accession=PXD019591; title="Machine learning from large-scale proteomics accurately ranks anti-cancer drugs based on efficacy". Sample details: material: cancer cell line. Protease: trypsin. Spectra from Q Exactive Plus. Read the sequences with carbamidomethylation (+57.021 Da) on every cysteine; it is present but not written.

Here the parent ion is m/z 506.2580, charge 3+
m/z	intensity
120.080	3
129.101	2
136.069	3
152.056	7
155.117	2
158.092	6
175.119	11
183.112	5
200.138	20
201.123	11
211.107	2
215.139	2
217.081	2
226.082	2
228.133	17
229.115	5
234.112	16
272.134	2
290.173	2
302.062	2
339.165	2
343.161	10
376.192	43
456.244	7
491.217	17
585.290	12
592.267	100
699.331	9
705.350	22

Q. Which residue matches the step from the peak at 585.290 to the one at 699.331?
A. Delta = 114.041; match: asparagine (N) (residue mass 114.043).

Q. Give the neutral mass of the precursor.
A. 1515.752 Da, from (m/z − 1.00728) × 3.

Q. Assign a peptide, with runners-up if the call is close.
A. NLDLENLITDSNR, 99%

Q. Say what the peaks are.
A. y5 = 592.267, y3 = 376.192, y6 = 705.350, a2 = 200.138, y4 = 491.217, b2 = 228.133, b5 = 585.290, y1 = 175.119, b3 = 343.161, b6 = 699.331, b4 = 456.244, y1-NH3 = 158.092, IT internal = 215.139, y2-NH3 = 272.134, b2-NH3 = 211.107, TD internal = 217.081